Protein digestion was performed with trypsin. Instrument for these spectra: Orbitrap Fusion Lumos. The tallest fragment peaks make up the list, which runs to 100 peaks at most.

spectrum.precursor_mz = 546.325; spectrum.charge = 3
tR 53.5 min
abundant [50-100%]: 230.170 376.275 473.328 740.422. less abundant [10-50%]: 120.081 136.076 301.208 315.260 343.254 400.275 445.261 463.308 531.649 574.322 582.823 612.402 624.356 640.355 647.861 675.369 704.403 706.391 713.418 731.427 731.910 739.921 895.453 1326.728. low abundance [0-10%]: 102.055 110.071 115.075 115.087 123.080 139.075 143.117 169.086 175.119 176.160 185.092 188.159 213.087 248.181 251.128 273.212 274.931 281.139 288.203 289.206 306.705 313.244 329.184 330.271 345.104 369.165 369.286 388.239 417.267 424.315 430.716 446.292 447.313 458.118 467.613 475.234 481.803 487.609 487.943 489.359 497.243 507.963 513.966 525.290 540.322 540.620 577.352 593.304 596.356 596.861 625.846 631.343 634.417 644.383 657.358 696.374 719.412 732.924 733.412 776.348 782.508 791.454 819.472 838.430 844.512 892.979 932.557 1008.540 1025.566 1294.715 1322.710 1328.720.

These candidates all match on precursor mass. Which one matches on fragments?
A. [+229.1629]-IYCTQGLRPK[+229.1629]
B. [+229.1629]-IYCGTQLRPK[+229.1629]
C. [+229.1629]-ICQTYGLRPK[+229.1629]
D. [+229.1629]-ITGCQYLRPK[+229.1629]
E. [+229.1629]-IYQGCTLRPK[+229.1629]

Answer: C

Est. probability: 0.99
Peak assignments:
m/z 376.275: y(1)+
m/z 473.328: y(2)+
m/z 400.275: y(5)++
m/z 481.803: y(6)++
m/z 596.356: y(8)++
m/z 1294.715: y(9)+
m/z 647.861: y(9)++
m/z 343.254: b(1)+
m/z 574.322: b(3)+
m/z 675.369: b(4)+
m/z 838.430: b(5)+
m/z 895.453: b(6)+
m/z 1008.540: b(7)+
m/z 582.823: b(8)++
m/z 631.343: b(9)++
m/z 612.402: y(3)-NH3+
m/z 306.705: y(3)-NH3++
m/z 782.508: y(5)-NH3+
m/z 657.358: b(4)-H2O+
m/z 315.260: a(1)+
m/z 540.322: precursor-H2O+++
m/z 136.076: imm. Y
m/z 230.170: whole tag
m/z 596.861: y(8)++ 13C